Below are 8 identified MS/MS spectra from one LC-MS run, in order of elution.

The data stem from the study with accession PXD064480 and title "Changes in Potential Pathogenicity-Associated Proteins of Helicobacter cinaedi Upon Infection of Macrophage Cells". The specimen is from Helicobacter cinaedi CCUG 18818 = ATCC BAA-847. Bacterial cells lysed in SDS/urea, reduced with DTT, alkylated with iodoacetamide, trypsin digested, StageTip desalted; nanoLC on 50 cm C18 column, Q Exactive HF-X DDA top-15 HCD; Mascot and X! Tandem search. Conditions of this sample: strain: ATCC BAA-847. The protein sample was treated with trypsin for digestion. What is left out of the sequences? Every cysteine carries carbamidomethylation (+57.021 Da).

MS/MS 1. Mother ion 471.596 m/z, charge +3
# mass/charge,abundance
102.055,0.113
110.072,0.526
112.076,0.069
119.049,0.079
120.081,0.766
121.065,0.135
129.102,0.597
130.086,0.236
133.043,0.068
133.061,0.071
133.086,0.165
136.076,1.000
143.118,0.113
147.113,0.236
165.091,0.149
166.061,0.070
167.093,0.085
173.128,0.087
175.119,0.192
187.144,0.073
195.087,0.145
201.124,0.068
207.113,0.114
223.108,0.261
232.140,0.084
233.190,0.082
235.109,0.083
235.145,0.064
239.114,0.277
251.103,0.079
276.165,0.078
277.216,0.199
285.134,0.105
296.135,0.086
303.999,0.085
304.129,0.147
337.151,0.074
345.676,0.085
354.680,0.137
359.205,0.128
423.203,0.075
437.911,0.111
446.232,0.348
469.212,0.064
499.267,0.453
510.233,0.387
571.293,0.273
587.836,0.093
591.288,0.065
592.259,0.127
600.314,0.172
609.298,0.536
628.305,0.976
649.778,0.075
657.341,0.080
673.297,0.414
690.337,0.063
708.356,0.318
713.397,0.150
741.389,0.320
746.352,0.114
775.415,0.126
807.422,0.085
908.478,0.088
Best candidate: THGITKGDLETLK [highly likely, 90%]
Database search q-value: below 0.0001; Species: Helicobacter cinaedi; Residues whose order the peaks leave open: I4-K6, G7-L12
Annotation:
y1 147.113
y7 775.415
y11++ 587.836
y12+++ 437.911
b2 239.114
b3 296.135
y1-H2O 129.102
y1-NH3 130.086
E immonium 102.055
H immonium 110.072
Likely co-fragmented peptide: RQVDELYSM[Oxidation]TR, 3+, precursor 471.90. Ions: y1 175.119, y2 276.165, y3 423.203, y4 510.233, b5 628.305, y5 673.297, b6 741.389

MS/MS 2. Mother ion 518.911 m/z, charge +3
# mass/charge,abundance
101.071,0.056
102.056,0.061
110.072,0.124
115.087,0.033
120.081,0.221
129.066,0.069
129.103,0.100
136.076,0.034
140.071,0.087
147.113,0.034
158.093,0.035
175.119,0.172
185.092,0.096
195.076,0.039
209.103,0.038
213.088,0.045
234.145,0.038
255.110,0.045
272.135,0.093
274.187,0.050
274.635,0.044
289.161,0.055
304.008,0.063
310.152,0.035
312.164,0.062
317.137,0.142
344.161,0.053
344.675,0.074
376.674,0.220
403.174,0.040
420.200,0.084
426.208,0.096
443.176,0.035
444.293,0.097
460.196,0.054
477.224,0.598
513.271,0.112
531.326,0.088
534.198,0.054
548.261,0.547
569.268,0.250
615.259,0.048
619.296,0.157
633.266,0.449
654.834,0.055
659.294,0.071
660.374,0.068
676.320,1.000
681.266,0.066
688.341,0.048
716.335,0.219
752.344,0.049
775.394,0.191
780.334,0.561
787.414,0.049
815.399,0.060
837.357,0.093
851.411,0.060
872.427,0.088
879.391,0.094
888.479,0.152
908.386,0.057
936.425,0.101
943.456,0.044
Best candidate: VM[Oxidation]RDDFVGAAGMNR [almost certain, 99%]
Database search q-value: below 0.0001; Species: Helicobacter cinaedi; Residues whose order the peaks leave open: V1-D5
Annotation:
y1 175.119
y2 289.161
y3 420.200
y4 477.224
y5 548.261
y5++ 274.635
y6 619.296
y6++ 310.152
y7 676.320
y8 775.394
b5 633.266
b5++ 317.137
b6 780.334
b8 936.425
y1-NH3 158.093
y2-NH3 272.135
y3-NH3 403.174
y4-NH3 460.196
y7-NH3 659.294
b5-CH4SO 569.268
b5-H2O 615.259
b6-CH4SO 716.335
b7-CH4SO 815.399
b8-CH4SO 872.427
a6 752.344
int GA-CO 101.071
int GA 129.066
int M[Oxidation]RDD 534.198
F immonium 120.081

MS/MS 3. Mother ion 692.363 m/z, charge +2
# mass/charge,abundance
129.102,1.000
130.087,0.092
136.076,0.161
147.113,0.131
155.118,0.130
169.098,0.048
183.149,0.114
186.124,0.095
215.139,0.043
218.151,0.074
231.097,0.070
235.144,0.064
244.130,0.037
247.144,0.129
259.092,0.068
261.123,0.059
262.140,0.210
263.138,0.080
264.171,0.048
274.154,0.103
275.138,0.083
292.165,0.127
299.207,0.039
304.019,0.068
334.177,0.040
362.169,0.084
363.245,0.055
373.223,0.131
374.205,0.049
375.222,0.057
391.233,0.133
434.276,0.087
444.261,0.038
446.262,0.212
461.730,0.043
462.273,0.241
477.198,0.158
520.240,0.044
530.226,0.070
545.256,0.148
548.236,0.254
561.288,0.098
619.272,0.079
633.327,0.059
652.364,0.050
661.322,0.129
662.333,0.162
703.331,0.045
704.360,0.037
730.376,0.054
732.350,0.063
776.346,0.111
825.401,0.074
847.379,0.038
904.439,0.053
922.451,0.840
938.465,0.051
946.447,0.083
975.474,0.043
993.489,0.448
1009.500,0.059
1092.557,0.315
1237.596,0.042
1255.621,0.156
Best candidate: KYVAPYTDAIDK [almost certain, 99%]
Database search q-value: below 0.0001; Species: Helicobacter cinaedi; Residues whose order the peaks leave open: none
Annotation:
y1 147.113
y2 262.140
y3 375.222
y4 446.262
y5 561.288
y6 662.333
y7 825.401
y8 922.451
y8++ 461.730
y9 993.489
y10 1092.557
y11 1255.621
b2 292.165
b3 391.233
b4 462.273
b8 938.465
b9 1009.500
y1-H2O 129.102
y1-NH3 130.087
y2-H2O 244.130
y8-H2O 904.439
y9-H2O 975.474
b2-H2O 274.154
b2-NH3 275.138
b3-H2O 373.223
b3-NH3 374.205
b4-H2O 444.261
a2 264.171
a4 434.276
int AP 169.098
int YV-CO 235.144
int PY 261.123
int YV 263.138
int YVA 334.177
int PYT 362.169
int PYTD 477.198
int PYTDA 548.236
int PYTDAI 661.322
Y immonium 136.076

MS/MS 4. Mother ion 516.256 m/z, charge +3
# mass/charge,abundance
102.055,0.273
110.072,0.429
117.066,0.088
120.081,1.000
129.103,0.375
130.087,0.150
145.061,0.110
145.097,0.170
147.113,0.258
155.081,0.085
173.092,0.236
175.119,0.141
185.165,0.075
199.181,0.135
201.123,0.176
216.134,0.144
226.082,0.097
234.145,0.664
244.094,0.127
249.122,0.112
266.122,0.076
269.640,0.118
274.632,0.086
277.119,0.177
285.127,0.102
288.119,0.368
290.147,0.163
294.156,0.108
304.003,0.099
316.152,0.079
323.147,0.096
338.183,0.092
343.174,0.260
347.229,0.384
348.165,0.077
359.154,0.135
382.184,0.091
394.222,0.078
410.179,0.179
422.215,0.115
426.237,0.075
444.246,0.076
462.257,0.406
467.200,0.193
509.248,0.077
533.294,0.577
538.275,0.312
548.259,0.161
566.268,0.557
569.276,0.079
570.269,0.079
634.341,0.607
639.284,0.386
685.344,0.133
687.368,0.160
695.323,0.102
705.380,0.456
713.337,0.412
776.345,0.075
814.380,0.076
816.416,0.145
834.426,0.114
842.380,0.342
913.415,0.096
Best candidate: GSGAHGVFEATADISK [almost certain, 99%]
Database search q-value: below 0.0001; Species: Helicobacter cinaedi; Residues whose order the peaks leave open: G1-S2, G3-H5
Annotation:
y1 147.113
y2 234.145
y3 347.229
y4 462.257
y5 533.294
y6 634.341
y7 705.380
y8 834.426
b2 145.061
b5 410.179
b6 467.200
b7 566.268
b8 713.337
b9 842.380
b10 913.415
y1-H2O 129.103
y1-NH3 130.087
y2-H2O 216.134
y4-H2O 444.246
y7-H2O 687.368
y8-H2O 816.416
b7-H2O 548.259
b7-H2O++ 274.632
b8-H2O 695.323
b8-H2O++ 348.165
a2 117.066
a5 382.184
a7 538.275
a8 685.344
a9 814.380
int AT-CO 145.097
int AT-H2O 155.081
int AT 173.092
int IS 201.123
int FE-CO 249.122
int FE 277.119
int TAD 288.119
int HGV 294.156
int DIS 316.152
int GAHG 323.147
int ATAD 359.154
E immonium 102.055
H immonium 110.072
F immonium 120.081

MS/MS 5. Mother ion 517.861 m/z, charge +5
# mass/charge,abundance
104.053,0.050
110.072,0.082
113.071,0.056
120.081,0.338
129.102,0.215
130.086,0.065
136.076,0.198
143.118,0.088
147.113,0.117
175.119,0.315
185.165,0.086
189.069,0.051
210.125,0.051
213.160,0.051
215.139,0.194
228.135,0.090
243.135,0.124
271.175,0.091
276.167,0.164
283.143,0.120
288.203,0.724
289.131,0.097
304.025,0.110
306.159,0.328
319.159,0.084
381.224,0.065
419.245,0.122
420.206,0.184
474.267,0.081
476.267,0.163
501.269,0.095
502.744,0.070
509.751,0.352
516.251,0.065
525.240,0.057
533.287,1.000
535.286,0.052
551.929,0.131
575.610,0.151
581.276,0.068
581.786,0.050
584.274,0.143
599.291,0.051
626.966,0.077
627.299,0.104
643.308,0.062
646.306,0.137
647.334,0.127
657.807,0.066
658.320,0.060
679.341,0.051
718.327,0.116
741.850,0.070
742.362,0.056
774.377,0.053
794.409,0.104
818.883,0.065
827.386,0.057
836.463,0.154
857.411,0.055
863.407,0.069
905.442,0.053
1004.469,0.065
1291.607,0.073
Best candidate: IESHNHPSFIEPHAGAATGVGGIMR [almost certain, 99%]
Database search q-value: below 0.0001; Species: Helicobacter cinaedi; Residues whose order the peaks leave open: I1-E2, S3-N5, P7-F9, P12-G15, T18-V20
Annotation:
y1 175.119
y2 306.159
y3 419.245
y3++ 210.125
y4 476.267
y5 533.287
b2 243.135
b5 581.276
b6 718.327
b9++ 525.240
b10++ 581.786
b11 1291.607
b11++ 646.306
b15++ 827.386
b15+++ 551.929
b16+++ 575.610
b17+++ 599.291
y2-NH3 289.131
b15-NH3++ 818.883
a2 215.139
int GGI 228.135
M immonium 104.053
H immonium 110.072
F immonium 120.081

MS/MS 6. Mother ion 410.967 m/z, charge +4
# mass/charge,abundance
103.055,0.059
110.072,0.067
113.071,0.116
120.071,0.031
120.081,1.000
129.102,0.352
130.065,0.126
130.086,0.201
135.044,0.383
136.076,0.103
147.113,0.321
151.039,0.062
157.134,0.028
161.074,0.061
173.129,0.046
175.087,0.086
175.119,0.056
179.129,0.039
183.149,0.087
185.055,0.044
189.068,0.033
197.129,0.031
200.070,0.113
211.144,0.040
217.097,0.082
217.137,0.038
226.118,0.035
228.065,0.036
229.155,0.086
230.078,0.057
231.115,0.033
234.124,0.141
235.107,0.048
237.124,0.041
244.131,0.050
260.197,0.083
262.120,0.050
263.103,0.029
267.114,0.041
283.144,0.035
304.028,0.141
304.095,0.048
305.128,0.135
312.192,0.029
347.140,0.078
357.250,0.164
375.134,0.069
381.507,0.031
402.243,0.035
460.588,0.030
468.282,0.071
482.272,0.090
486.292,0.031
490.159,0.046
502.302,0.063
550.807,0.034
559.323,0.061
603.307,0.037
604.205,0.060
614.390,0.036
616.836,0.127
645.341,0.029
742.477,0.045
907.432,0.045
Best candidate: NFFDNFNKKEPIK [almost certain, 99%]
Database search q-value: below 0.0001; Species: Helicobacter cinaedi; Residues whose order the peaks leave open: N1-F2, F6-N7
Annotation:
y1 147.113
y2 260.197
y3 357.250
y3++ 179.129
y4 486.292
y5 614.390
y6 742.477
y8++ 502.302
y9++ 559.323
y10++ 616.836
y11+++ 460.588
b2 262.120
y1-H2O 129.102
y1-NH3 130.086
y4-H2O 468.282
y9-NH3++ 550.807
a2 234.124
int PI-CO 183.149
int PI 211.144
int DN 230.078
int FD-CO 235.107
int FD 263.103
F immonium 120.081

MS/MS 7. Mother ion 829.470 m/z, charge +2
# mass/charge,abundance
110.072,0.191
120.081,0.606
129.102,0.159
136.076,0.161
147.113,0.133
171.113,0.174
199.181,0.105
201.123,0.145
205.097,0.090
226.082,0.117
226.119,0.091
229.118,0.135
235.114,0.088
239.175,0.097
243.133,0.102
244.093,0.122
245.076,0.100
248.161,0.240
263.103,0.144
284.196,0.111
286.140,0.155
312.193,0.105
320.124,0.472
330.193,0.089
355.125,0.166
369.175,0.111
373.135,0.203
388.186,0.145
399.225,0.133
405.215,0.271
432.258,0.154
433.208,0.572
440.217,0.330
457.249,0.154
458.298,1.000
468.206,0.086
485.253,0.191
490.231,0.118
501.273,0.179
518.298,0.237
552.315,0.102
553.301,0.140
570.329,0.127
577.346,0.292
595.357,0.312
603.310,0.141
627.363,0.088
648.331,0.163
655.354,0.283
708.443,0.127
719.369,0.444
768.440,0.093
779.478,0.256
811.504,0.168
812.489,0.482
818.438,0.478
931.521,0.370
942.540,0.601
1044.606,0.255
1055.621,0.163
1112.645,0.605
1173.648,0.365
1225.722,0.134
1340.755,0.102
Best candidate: IGFDLGIYAIHPLTK [almost certain, 99%]
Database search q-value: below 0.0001; Species: Helicobacter cinaedi; Residues whose order the peaks leave open: I1-G2, P12-L13
Annotation:
y1 147.113
y2 248.161
y4 458.298
y5 595.357
y6 708.443
y7 779.478
y8 942.540
y9 1055.621
y10 1112.645
y11 1225.722
y12 1340.755
b2 171.113
b4 433.208
b6 603.310
y1-H2O 129.102
y5-H2O 577.346
a4 405.215
int DL-CO 201.123
int GF 205.097
int DL 229.118
int FD 263.103
int LGI 284.196
int DLG 286.140
int PLT 312.193
int GFD 320.124
int DLGI 399.225
int YAIH 485.253
H immonium 110.072
F immonium 120.081
Y immonium 136.076

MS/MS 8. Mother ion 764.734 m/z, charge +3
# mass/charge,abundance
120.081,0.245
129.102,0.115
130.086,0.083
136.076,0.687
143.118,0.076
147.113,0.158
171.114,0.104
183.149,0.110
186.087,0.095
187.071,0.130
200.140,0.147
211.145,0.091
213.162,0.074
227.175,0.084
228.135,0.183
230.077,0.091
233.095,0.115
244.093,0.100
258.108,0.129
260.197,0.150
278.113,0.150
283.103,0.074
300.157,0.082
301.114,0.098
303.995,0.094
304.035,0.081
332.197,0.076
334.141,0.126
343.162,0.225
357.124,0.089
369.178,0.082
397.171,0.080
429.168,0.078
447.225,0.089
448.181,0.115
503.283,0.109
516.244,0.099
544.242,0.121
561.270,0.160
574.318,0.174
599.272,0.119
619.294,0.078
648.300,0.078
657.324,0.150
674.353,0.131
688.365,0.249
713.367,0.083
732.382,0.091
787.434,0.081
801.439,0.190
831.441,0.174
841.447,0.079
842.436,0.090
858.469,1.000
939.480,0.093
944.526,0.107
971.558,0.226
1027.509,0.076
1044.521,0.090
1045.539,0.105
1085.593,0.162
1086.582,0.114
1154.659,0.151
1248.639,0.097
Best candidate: LNDAFLLGEAYNIGLNANEIK [almost certain, 98%]
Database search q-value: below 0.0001; Residues whose order the peaks leave open: L1-N2, A4-F5, G8-A10, N18-E19
Annotation:
y1 147.113
y2 260.197
y4 503.283
y5 574.318
y6 688.365
y7 801.439
y8 858.469
y9 971.558
y10 1085.593
b2 228.135
b3 343.162
b5 561.270
b6 674.353
b7 787.434
b10 1044.521
y1-H2O 129.102
y1-NH3 130.086
y8-NH3 841.447
b4-NH3 397.171
b5-NH3 544.242
b6-NH3 657.324
b10-NH3 1027.509
a2 200.140
int LG-CO 143.118
int LG 171.114
int NA 186.087
int DA 187.071
int LL 227.175
int ND 230.077
int NE 244.093
int GEA 258.108
int YN 278.113
int LGE 300.157
int NDA 301.114
int AFL 332.197
int DAF 334.141
int DAFL 447.225
int NDAF 448.181
F immonium 120.081
Y immonium 136.076